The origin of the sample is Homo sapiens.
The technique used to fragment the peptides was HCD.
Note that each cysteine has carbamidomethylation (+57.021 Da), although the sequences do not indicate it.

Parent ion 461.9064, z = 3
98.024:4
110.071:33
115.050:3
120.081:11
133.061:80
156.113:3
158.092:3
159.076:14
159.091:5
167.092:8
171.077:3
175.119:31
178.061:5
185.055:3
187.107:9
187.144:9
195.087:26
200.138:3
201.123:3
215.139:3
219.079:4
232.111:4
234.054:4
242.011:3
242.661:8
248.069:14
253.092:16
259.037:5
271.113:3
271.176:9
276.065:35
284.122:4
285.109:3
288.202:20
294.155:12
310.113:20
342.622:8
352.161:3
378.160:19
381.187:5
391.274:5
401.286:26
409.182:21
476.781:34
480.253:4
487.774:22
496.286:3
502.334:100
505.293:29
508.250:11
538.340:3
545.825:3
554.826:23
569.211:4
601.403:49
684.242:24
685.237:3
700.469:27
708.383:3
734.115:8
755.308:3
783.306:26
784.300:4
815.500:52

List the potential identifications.
DCVGHDVVTLLR (confidence 0.99)

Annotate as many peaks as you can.
mz,ion
502.334,y4
815.500,y7
601.403,y5
276.065,b2
476.781,y8²⁺
110.071,imm. H
175.119,y1
505.293,y9²⁺
700.469,y6
195.087,int. GH
401.286,y3
783.306,b7
684.242,b6
554.826,y10²⁺
409.182,int. VGHD
288.202,y2
310.113,int. GHD
253.092,int. HD
248.069,a2
294.155,int. VGH
271.176,y2-NH3
187.144,int. TL-CO
342.622,b6²⁺
167.092,int. GH-CO
569.211,b5
496.286,y9-H2O²⁺
285.109,b5²⁺
755.308,a7
215.139,int. TL
545.825,y10-H2O²⁺
201.123,int. VT
352.161,int. HDV
158.092,y1-NH3

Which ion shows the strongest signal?
m/z 502.334 is identified as y4, representing the last 4 residues (TLLR), charge 1+.

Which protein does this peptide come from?
Hexokinase-1 (HK1, P19367), residues 627 to 638.

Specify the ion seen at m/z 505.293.
The annotation at m/z 505.293 is y9²⁺, which stands for the last 9 residues (GHDVVTLLR), charge 2+.